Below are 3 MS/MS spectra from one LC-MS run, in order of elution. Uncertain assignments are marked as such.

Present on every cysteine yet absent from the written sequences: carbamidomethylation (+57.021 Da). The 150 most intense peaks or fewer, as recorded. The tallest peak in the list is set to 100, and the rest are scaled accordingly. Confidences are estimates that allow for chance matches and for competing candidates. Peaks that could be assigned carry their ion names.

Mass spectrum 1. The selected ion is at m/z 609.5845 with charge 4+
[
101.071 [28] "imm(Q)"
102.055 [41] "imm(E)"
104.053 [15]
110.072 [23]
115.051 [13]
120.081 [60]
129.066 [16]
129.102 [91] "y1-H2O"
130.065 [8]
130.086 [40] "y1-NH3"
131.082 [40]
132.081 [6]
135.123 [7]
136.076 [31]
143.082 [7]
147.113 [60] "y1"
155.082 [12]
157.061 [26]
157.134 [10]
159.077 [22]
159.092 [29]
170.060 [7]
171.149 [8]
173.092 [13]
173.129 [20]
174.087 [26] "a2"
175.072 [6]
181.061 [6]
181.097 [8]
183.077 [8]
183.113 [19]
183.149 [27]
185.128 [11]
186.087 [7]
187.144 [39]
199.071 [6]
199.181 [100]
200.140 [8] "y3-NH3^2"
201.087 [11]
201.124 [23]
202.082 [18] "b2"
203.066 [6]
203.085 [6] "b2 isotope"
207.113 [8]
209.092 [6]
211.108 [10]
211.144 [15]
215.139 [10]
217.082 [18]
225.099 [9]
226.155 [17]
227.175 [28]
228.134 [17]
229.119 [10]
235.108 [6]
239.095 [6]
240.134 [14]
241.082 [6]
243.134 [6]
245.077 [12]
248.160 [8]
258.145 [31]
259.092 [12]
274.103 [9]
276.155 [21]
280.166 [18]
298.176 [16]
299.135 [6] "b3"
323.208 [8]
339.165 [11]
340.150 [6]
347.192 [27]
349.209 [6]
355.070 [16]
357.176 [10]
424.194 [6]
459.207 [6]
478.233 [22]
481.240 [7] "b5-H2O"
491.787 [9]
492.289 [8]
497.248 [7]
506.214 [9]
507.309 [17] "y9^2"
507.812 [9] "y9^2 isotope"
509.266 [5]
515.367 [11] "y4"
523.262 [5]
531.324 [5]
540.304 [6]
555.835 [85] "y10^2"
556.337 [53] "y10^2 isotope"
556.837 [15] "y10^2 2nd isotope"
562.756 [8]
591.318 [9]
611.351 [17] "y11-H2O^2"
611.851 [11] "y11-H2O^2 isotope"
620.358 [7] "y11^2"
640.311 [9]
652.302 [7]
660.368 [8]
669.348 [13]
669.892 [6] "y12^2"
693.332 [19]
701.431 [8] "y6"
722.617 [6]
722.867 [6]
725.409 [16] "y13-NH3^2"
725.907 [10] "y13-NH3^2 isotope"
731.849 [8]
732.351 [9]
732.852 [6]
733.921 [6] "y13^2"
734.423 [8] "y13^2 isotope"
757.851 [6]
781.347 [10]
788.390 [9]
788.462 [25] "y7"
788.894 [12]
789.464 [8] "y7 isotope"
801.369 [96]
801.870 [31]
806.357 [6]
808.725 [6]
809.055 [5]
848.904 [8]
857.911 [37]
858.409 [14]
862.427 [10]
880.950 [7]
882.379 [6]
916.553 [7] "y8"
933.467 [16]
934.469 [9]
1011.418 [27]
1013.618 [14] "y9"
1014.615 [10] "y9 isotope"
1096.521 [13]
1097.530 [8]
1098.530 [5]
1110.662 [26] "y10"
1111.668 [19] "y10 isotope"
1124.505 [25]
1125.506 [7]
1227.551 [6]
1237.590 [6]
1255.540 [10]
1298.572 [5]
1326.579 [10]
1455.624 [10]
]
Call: NSPLSIEEVQVEPPKSGEVRIK 0.90
Theoretical neutral mass: 2434.3068 Da
Bonds covered: 12 of 21
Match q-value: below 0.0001
Protein match: Alcohol dehydrogenase 6A (class V) (Adh6a, E9Q5Z6)
Neutral mass: 2434.309 Da
Apparently also in the isolation window: HSQAVEELADQLEQTK (3+, m/z 609.30): b2 225.099, y2 248.160, b4 424.194, b5 523.262, b6 652.302, b7 781.347

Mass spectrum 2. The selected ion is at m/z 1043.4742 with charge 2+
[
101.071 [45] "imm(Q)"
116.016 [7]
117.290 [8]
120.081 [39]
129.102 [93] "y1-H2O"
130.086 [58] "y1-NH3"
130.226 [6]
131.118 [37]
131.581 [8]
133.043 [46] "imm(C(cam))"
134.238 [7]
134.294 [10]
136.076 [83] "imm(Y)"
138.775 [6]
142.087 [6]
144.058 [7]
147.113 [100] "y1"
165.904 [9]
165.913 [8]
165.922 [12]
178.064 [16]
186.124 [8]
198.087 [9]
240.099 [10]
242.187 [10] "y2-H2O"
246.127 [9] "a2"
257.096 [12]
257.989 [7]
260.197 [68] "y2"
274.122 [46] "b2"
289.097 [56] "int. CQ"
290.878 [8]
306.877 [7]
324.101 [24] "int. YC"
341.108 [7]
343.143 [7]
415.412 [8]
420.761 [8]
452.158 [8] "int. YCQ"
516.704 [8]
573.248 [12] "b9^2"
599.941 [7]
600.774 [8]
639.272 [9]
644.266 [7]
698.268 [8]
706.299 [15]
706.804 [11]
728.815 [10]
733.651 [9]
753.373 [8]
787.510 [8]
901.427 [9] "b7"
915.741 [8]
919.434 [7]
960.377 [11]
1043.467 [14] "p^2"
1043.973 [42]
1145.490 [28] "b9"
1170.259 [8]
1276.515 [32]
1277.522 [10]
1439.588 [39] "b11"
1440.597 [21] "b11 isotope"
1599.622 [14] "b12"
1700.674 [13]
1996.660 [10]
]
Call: LCQDDLRDEMYCQVIK 0.99
Theoretical neutral mass: 2084.9329 Da
Bonds covered: 7 of 15
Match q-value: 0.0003
Protein match: Myosin XVB (Myo15b, I7HPW8)
Neutral mass: 2084.934 Da

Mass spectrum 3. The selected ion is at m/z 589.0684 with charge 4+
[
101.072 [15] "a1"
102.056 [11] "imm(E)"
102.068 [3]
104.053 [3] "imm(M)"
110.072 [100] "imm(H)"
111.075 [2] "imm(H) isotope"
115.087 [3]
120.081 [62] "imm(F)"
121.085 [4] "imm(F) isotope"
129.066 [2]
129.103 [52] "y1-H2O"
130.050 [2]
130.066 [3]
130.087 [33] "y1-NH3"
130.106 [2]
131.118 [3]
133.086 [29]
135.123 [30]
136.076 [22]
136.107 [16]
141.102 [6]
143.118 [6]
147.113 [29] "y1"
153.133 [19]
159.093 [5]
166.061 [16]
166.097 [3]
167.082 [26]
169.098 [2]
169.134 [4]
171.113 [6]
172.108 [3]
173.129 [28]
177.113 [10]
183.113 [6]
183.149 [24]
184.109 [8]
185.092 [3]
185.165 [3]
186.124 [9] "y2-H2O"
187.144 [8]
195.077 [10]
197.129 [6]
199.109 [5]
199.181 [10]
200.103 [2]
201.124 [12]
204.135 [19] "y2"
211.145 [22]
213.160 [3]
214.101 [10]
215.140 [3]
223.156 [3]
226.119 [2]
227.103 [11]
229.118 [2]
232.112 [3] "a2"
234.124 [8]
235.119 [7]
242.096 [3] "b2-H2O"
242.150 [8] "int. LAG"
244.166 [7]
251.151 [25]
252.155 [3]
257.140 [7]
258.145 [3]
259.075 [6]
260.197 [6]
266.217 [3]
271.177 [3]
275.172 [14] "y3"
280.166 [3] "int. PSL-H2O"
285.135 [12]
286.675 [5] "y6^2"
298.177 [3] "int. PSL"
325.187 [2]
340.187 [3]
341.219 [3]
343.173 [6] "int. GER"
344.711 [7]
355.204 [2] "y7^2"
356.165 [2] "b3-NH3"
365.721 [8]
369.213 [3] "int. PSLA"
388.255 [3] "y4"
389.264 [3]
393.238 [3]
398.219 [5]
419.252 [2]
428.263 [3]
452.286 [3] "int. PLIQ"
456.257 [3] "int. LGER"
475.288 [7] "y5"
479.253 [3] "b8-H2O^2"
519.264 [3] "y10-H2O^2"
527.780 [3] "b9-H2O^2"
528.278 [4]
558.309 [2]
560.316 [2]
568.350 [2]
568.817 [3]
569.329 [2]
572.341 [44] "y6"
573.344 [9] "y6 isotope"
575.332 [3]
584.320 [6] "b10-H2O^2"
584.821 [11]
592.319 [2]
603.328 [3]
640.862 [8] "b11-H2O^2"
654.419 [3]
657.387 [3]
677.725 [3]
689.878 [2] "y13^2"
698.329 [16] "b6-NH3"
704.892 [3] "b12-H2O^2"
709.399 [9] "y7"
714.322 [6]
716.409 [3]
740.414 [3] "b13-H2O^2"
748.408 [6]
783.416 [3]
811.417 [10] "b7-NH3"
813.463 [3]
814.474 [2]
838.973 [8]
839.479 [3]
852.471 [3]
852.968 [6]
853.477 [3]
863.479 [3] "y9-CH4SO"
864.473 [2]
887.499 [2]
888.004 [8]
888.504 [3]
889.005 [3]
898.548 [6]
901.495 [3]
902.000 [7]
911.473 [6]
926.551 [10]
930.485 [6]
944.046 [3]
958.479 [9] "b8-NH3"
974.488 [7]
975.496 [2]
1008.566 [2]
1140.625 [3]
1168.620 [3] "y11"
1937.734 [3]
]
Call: QMLGERLFPLIQAM(+15.99)HPSLAGK 0.70 / QM(+15.99)LGERLFPLIQAMHPSLAGK 0.15
Protein match: Polyadenylate-binding protein 1 (Pabpc1, P29341)
Neutral mass: 2352.244 Da

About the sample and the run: Taxon: Mus musculus. Sample conditions: fraction: SAX fraction pH 3. Peptides were generated by digestion with trypsin. For these spectra the fragmentation method was HCD.